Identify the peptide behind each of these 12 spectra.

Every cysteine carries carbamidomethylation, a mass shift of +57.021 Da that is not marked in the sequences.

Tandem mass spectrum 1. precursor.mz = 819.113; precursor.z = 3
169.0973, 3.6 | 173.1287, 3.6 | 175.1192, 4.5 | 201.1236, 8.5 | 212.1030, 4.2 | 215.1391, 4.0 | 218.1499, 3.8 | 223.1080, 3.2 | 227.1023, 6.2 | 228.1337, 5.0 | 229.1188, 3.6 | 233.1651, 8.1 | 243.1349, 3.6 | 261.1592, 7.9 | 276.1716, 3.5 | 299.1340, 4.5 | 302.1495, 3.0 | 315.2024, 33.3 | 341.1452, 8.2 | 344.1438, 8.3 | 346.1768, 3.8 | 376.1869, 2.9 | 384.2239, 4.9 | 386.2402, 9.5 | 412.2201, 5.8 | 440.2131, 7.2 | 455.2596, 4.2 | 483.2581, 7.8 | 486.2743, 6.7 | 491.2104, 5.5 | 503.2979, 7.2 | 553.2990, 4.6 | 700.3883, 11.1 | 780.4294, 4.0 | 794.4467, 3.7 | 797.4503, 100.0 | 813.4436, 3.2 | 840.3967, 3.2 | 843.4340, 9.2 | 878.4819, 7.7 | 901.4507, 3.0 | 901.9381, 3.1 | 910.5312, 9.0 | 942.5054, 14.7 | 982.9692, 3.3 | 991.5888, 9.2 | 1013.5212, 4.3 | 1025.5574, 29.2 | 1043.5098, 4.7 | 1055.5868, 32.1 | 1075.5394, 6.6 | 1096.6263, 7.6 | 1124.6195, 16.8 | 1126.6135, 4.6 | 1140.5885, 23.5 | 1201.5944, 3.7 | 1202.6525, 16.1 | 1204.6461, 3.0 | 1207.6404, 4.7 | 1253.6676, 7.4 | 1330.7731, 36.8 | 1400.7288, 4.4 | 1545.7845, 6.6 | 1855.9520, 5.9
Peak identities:
218.1499,y2 +AK
315.2024,y3 +P
386.2402,y4 +A
700.3883,y7 +SNL
797.4503,y8 +P
910.5312,y9 +L
1025.5574,y10 +D
1140.5885,y11 +D
1253.6676,y12 +L
1400.7288,y13 +F
1855.9520,y17
276.1716,b2 +FK
503.2979,b4 +VQ
843.4340,b7 +PNE
942.5054,b8 +V
1055.5868,b9 +L
1202.6525,b10 +F
1545.7845,b13 +LDD
878.4819,b15^2+ +LP
201.1236,y2-NH3
780.4294,y8-NH3
486.2743,b4-NH3
813.4436,p-NH3^3+
169.0973,AP internal
212.1030,PN internal
228.1337,VQ internal
229.1188,EV internal
233.1651,LF-CO internal
261.1592,LF internal
299.1340,PSN internal
341.1452,PNE internal
344.1438,LDD internal
376.1869,FLD internal
412.2201,LPSN internal
440.2131,PNEV internal
483.2581,PSNLA internal
491.2104,FLDD internal
553.2990,PNEVL internal
Candidate: FKVQPNEVLFLDDLPSNLAPAK 0.99
Formula: C114H179N27O33
Backbone bonds with an ion: 15 of 21

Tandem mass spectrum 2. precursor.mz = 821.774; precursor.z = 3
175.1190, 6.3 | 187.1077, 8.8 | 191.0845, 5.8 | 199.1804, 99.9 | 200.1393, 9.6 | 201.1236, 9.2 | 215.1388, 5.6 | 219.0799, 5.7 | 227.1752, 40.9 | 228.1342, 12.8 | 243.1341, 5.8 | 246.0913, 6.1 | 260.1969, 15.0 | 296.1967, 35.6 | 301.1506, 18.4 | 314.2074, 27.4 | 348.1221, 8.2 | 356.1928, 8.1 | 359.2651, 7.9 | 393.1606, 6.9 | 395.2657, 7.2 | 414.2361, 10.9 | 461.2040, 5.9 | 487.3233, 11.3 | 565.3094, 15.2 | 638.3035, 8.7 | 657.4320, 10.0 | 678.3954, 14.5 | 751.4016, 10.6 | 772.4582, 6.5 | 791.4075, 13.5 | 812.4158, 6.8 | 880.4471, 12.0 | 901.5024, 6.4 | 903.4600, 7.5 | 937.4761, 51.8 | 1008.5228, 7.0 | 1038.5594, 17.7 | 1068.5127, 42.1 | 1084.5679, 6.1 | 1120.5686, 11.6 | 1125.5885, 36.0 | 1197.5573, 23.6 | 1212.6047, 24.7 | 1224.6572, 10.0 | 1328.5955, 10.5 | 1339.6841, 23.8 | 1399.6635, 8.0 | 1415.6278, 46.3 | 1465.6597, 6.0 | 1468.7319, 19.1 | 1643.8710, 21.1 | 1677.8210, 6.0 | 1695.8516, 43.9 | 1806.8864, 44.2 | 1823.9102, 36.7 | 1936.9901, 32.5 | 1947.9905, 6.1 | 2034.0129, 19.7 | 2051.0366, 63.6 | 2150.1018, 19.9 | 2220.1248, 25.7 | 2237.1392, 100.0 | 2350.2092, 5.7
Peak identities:
260.1969,y2 +LK
359.2651,y3 +V
487.3233,y4 +Q
657.4320,y6 +AV
772.4582,y7 +D
901.5024,y8 +E
1038.5594,y9 +H
1125.5885,y10 +S
1224.6572,y11 +V
1339.6841,y12 +D
1468.7319,y13 +E
791.4075,y14^2+ +L
1695.8516,y15 +N
1823.9102,y16 +Q
1936.9901,y17 +L
2051.0366,y18 +N
2150.1018,y19 +V
2237.1392,y20 +S
2350.2092,y21 +I
227.1752,b2 +II
314.2074,b3 +S
1806.8864,b16
903.4600,y16-H2O^2+
2034.0129,y18-NH3
2220.1248,y20-NH3
296.1967,b3-H2O
395.2657,b4-H2O
199.1804,a2
187.1077,SV internal
200.1393,NL-CO internal
201.1236,IS internal
215.1388,LE-CO internal
228.1342,NL internal
243.1341,LE internal
301.1506,SVN internal
356.1928,NLQ internal
414.2361,ISVN internal
Candidate: IISVNLQNLEDVSHEDAVQVLK 0.99
Formula: C107H179N29O37
Backbone bonds with an ion: 19 of 21

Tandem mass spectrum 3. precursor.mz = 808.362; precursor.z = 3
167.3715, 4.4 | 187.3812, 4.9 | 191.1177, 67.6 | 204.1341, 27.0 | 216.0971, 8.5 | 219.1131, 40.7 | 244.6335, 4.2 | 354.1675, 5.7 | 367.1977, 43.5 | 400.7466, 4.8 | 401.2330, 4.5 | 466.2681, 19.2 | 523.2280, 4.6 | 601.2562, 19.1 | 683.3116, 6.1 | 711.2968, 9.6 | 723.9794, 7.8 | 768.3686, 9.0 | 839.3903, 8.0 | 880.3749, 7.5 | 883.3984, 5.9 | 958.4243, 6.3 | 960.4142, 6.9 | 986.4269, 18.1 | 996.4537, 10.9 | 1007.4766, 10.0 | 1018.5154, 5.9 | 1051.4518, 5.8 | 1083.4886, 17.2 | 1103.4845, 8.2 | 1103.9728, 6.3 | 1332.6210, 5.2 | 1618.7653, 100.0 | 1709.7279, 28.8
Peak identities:
204.1341,y2 +GK
367.1977,y3 +Y
466.2681,y4 +V
768.3686,y7 +GNM
996.4537,y9 +NN
1083.4886,y10 +S
219.1131,b2 +FA
986.4269,y18-H2O^2+
191.1177,a2
216.0971,SQ internal
Candidate: FASQATGEHTFYSNNGNMVYGK 0.90
Formula: C106H151N29O35S
Backbone bonds with an ion: 7 of 21

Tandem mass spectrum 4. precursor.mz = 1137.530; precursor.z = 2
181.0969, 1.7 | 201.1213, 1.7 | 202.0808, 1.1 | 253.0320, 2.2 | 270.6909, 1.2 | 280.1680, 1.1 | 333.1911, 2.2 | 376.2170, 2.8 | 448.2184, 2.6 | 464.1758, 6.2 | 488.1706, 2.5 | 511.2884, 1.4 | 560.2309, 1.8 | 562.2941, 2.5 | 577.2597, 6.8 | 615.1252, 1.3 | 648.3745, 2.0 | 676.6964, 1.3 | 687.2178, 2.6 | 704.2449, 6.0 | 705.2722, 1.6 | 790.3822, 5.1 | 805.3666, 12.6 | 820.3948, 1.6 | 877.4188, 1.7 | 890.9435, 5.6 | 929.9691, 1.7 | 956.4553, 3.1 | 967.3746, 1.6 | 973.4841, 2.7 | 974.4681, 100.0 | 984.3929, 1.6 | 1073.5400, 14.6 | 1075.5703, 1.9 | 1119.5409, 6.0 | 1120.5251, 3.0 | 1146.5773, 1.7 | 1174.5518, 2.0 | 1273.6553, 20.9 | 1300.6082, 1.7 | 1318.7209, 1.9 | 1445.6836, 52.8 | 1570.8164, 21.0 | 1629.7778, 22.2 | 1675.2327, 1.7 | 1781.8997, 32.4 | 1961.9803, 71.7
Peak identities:
376.2170,y4
562.2941,y5 +W
790.3822,y9
877.4188,y10 +S
974.4681,y11 +P
1073.5400,y12 +V
1273.6553,y14 +SL
1570.8164,y17 +PTV
704.2449,b7
1300.6082,b13
201.1213,y2-NH3
956.4553,y11-H2O
1781.8997,y19-H2O
687.2178,b7-NH3
984.3929,b10-NH3
202.0808,NS internal
Candidate: SENSGNDPTVSLVPSGGGGWGTAK 0.90
Formula: C95H148N28O37
Backbone bonds with an ion: 8 of 23

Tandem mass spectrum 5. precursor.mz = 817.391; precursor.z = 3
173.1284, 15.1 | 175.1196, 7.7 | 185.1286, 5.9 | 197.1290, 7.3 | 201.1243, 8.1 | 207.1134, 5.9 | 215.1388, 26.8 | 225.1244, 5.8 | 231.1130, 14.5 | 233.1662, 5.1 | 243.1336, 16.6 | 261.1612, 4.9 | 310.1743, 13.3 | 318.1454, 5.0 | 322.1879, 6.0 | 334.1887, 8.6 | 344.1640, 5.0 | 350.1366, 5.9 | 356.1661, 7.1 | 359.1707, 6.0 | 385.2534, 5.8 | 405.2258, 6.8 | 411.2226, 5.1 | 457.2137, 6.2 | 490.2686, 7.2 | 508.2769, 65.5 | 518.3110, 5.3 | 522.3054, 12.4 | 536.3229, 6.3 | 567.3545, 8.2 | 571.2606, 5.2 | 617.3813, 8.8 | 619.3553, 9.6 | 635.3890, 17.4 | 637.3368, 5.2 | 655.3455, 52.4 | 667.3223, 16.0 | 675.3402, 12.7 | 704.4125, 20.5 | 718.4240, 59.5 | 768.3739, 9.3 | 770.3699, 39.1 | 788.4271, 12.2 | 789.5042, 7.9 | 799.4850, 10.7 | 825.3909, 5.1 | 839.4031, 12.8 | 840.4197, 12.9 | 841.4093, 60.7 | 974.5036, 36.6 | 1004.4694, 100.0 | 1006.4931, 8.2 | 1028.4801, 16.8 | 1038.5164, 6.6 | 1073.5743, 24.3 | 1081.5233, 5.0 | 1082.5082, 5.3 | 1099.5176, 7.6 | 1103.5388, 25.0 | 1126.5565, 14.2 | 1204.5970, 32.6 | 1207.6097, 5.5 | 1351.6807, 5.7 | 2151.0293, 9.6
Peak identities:
310.1743,y2 +YK
411.2226,y3 +T
508.2769,y4 +P
655.3455,y5 +F
770.3699,y6 +D
841.4093,y7 +A
1004.4694,y8 +Y
1103.5388,y9 +V
1204.5970,y10 +T
1351.6807,y11 +F
243.1336,b2 +EI
1028.4801,b10
1099.5176,b11 +A
490.2686,y4-H2O
637.3368,y5-H2O
667.3223,y11-H2O^2+
225.1244,b2-H2O
356.1661,b3-H2O
457.2137,b4-H2O
571.2606,b5-H2O
825.3909,b8-NH3
215.1388,a2
173.1284,TV-CO internal
197.1290,PV internal
201.1243,TV internal
350.1366,YAD internal
Candidate: EIMTNGPVEGAFTVYADFPTYK 0.99
Formula: C113H164N24O35S
Backbone bonds with an ion: 12 of 21

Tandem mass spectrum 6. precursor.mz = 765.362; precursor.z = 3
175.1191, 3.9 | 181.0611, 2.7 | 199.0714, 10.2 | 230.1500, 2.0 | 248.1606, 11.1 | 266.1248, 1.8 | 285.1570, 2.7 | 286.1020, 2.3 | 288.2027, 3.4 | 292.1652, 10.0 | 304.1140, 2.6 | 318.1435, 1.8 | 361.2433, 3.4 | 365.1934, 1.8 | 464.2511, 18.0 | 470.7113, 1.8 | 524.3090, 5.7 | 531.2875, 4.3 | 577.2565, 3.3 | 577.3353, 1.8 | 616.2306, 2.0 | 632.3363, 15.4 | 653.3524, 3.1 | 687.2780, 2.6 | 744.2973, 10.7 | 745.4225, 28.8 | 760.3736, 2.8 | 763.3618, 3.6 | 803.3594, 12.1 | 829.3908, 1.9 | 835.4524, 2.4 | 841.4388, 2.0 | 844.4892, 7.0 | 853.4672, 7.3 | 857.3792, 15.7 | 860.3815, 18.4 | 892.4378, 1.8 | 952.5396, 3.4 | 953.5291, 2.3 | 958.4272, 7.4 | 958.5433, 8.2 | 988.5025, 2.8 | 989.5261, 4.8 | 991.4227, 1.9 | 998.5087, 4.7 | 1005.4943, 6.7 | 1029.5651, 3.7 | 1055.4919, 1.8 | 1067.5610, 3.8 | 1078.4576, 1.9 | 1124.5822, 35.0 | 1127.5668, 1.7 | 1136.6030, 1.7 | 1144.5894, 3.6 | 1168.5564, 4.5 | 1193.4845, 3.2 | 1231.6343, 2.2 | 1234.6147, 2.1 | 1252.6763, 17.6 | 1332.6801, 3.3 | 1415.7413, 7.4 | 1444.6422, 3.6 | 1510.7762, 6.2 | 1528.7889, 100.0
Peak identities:
175.1191,y1 +R
803.3594,y6
860.3815,y7 +G
991.4227,y8 +M
1078.4576,y9 +S
1193.4845,y10 +D
285.1570,b3 +VNA
841.4388,b8
988.5025,b9 +F
958.4272,b18-H2O^2+
Candidate: VNALKEDAFLDSMGPCQGWR 0.90
Formula: C99H152N28O31S2
Backbone bonds with an ion: 9 of 19

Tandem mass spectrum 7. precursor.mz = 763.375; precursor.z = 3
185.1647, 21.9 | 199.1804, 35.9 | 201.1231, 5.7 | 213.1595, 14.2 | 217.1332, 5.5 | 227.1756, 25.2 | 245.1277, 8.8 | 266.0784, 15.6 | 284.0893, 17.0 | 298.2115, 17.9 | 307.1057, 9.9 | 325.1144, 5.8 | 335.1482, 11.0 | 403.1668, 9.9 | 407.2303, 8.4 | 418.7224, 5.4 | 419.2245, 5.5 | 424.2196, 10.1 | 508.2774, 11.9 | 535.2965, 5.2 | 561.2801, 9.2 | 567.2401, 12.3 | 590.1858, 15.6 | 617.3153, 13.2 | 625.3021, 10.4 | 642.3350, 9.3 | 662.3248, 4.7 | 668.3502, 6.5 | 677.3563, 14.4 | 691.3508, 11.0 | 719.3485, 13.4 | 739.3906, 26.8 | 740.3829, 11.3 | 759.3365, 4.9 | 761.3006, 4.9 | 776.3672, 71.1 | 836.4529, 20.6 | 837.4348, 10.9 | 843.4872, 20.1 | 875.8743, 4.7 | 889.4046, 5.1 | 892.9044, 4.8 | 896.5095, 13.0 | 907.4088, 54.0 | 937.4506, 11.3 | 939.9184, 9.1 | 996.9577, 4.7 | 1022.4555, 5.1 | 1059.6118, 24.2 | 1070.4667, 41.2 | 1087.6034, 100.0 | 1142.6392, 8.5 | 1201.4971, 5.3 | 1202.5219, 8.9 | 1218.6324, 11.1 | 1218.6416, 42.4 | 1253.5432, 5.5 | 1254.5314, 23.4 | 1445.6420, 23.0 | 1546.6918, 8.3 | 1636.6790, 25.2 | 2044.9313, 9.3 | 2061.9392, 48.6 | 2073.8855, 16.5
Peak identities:
424.2196,y3 +NYK
561.2801,y4 +H
662.3248,y5 +T
719.3485,y6 +G
776.3672,y7 +G
907.4088,y8 +M
1070.4667,y9 +Y
1201.4971,y10 +M
1445.6420,y12 +PF
1546.6918,y13 +T
2061.9392,y18
227.1756,b2 +LL
298.2115,b3 +A
843.4872,b8
1087.6034,b10 +PF
1218.6416,b11 +M
691.3508,b12^2+ +Y
759.3365,y7-NH3
889.4046,y8-H2O
2044.9313,y18-NH3
1022.4555,y18-H2O^2+
535.2965,b10-H2O^2+
199.1804,a2
1059.6118,a10
217.1332,PF-CO internal
245.1277,PF internal
Candidate: LLALGHHTPFMYMGGTHNYK 0.99
Formula: C105H154N28O26S2
Backbone bonds with an ion: 12 of 19

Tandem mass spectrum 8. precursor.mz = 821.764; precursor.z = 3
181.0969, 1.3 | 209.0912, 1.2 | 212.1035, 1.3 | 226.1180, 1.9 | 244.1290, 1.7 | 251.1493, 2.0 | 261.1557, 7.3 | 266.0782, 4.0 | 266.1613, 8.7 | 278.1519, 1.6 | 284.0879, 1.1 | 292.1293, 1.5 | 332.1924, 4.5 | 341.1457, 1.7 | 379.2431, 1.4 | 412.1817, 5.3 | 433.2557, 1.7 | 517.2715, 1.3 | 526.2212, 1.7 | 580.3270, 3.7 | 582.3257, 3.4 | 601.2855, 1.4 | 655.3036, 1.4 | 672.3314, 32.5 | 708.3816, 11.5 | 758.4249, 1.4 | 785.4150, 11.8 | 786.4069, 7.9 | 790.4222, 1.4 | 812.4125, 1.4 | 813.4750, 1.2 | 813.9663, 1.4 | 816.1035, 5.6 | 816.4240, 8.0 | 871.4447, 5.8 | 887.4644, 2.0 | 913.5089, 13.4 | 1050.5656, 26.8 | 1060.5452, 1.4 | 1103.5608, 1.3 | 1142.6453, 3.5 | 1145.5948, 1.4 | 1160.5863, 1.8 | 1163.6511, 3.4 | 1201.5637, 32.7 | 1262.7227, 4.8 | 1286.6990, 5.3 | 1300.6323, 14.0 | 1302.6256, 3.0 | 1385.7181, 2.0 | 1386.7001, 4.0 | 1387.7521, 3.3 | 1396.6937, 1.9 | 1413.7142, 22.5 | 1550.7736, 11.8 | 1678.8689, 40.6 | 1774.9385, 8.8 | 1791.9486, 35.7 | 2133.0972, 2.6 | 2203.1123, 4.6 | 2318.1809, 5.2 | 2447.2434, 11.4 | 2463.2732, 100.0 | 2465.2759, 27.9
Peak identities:
261.1557,y2 +NK
332.1924,y3 +A
672.3314,y6 +PNE
785.4150,y7 +I
913.5089,y8 +K
1050.5656,y9 +H
1163.6511,y10 +I
582.3257,y10^2+
1262.7227,y11 +V
433.2557,b3 +RYI
580.3270,b4 +F
708.3816,b5 +Q
871.4447,b6 +Y
1201.5637,b9 +QSD
601.2855,b9^2+
1300.6323,b10 +V
1413.7142,b11 +I
1550.7736,b12 +H
1678.8689,b13 +K
1791.9486,b14 +I
2203.1123,b18
244.1290,y2-NH3
655.3036,y6-NH3
517.2715,y9-NH3^2+
1396.6937,b11-NH3
1774.9385,b14-NH3
1385.7181,a11
2463.2732,p
212.1035,PN internal
251.1493,IH internal
266.1613,HK internal
292.1293,QY internal
341.1457,PNE internal
379.2431,IHK internal
412.1817,PNEA internal
526.2212,PNEAN internal
Candidate: RYIFQYQSDVIHKIPNEANK 0.99
Formula: C112H171N31O32
Backbone bonds with an ion: 12 of 19

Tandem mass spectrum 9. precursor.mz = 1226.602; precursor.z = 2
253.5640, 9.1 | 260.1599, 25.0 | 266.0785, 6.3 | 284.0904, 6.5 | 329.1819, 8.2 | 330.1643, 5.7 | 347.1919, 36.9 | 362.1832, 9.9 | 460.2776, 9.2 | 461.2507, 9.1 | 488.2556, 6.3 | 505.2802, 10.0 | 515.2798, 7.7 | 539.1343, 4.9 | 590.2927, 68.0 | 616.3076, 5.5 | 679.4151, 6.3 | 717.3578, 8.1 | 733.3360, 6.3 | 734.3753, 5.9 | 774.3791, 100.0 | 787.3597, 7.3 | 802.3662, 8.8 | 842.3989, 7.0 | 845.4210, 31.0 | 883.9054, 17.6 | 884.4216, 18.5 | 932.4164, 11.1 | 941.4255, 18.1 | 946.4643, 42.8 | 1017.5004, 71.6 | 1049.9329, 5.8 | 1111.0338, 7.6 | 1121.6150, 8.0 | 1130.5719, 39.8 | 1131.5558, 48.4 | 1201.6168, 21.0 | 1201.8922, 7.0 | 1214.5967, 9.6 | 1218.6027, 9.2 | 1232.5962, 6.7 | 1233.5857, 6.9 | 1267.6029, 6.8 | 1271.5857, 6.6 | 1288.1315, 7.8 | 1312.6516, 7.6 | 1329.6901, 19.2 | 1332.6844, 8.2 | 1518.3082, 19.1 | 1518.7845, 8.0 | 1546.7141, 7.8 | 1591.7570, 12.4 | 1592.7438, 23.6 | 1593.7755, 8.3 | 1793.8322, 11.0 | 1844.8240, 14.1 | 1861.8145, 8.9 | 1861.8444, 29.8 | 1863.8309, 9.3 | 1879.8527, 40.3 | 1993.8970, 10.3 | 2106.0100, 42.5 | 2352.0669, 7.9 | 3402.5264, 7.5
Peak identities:
260.1599,y2 +QL
347.1919,y3 +S
460.2776,y4 +L
362.1832,b3 +(-17.03)-QLH
461.2507,b4 +V
590.2927,b5 +E
802.3662,b7 +PD
616.3076,b12^2+
1591.7570,b15 +CSL
1879.8527,b18 +SNS
2106.0100,b20 +IL
329.1819,y3-H2O
330.1643,y3-NH3
787.3597,b15-H2O^2+
1861.8444,b18-H2O
774.3791,a7
Candidate: (-17.03)-QLHVEPDGTGLTCSLSNSILSQL 0.90
Formula: C104H170N28O38S
Backbone bonds with an ion: 10 of 22

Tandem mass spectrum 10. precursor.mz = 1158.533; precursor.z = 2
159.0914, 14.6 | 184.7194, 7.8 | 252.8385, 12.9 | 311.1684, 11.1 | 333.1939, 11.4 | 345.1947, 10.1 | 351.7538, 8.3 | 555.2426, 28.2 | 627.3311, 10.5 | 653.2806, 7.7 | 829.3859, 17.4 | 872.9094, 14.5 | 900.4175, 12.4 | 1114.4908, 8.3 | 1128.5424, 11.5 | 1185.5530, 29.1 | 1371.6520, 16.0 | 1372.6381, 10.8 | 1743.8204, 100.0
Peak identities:
333.1939,y2 +WK
627.3311,y4 +FF
829.3859,y6 +SD
900.4175,y7 +A
1128.5424,y9 +EV
1185.5530,y10 +G
1371.6520,y11 +W
1743.8204,y15
311.1684,b3-H2O
555.2426,b5-H2O
653.2806,b6-NH3
1114.4908,b10-NH3
159.0914,W immonium
Candidate: QSIEDPAGFWGEVASDFFWK 0.90
Formula: C110H146N24O32
Backbone bonds with an ion: 8 of 19

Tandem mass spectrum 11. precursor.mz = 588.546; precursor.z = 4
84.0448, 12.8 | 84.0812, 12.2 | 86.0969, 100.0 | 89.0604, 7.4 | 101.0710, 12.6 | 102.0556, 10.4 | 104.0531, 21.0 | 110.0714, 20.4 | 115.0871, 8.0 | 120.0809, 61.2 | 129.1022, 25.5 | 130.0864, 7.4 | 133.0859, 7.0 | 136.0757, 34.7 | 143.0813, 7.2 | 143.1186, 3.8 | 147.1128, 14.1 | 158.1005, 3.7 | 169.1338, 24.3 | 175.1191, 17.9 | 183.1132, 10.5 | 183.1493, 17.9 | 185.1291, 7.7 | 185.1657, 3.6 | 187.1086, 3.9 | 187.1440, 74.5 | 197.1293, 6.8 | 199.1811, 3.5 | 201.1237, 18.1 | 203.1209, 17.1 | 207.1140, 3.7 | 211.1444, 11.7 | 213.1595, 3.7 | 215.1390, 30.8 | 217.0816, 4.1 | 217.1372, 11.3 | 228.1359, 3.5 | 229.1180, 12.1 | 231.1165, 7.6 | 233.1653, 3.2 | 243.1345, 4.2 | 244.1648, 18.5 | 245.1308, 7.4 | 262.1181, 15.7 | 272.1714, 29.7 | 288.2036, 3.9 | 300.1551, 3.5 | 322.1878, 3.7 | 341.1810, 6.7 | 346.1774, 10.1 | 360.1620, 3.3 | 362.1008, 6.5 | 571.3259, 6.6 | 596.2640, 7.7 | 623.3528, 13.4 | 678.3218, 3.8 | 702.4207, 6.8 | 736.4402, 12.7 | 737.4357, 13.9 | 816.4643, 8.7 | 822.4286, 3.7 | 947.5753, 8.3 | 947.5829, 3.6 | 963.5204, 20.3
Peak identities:
175.1191,y1 +R
288.2036,y2 +L
678.3218,y5 +CTE
596.2640,b5
822.4286,b7 +IL
84.0448,E-H2O immonium
84.0812,K-NH3 immonium
86.0969,L/I immonium
101.0710,Q immonium
102.0556,E immonium
110.0714,H immonium
120.0809,F immonium
136.0757,Y immonium
Candidate: ACQHVILAYLNFDKCTELR 0.90
Formula: C103H163N29O30S2
Backbone bonds with an ion: 5 of 18

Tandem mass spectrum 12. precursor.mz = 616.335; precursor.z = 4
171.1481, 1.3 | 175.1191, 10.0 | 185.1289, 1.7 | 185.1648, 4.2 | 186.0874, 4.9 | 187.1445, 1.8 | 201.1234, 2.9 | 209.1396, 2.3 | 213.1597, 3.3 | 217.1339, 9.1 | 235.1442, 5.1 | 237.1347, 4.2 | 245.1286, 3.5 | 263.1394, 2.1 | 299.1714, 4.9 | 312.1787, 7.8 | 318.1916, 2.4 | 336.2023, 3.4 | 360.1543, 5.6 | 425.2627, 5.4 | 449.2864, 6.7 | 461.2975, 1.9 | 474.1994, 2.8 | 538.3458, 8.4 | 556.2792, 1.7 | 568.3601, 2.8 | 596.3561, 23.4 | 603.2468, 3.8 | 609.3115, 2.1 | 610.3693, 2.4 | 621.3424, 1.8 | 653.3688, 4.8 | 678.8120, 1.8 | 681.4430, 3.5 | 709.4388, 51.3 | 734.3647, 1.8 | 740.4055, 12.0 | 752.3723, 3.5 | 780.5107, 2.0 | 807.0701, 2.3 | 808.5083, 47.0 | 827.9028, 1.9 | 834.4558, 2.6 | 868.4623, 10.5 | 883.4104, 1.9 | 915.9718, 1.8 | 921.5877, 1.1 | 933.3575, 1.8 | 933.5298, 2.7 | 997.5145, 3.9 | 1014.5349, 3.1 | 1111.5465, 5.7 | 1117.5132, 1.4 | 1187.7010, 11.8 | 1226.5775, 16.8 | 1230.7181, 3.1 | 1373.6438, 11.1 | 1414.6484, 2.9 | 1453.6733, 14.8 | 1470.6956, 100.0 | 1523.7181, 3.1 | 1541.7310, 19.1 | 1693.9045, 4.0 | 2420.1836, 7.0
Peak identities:
175.1191,y1 +R
312.1787,y2 +H
425.2627,y3 +L
538.3458,y4 +L
653.3688,y5 +D
740.4055,y6 +S
868.4623,y7 +Q
997.5145,y8 +E
1111.5465,y9 +N
556.2792,y9^2+
1226.5775,y10 +D
1373.6438,y11 +F
1470.6956,y12 +P
1541.7310,y13 +A
827.9028,y14^2+ +L
237.1347,b2 +HV
336.2023,b3 +V
449.2864,b4 +L
596.3561,b5 +F
709.4388,b6 +L
808.5083,b7 +V
921.5877,b8 +L
461.2975,b8^2+
678.8120,y11-NH3^2+
1453.6733,y12-NH3
1523.7181,y13-H2O
318.1916,b3-H2O
209.1396,a2
568.3601,a5
681.4430,a6
780.5107,a7
185.1289,LA internal
185.1648,VL-CO internal
213.1597,VL internal
217.1339,PF-CO internal
245.1286,PF internal
360.1543,PFD internal
474.1994,PFDN internal
Candidate: HVVLFLVLAPFDNEQSDLLHR 0.99
Formula: C114H176N30O31
Backbone bonds with an ion: 19 of 20

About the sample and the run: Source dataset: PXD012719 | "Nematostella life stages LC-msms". The sample under study is from Nematostella vectensis. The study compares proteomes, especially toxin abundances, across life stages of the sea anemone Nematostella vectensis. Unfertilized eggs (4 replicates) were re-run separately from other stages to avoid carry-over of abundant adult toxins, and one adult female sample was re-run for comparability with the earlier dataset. The digestion used trypsin. Measured on Q Exactive. Fragment peaks have been charge-reduced to 1+ wherever their charge could be determined.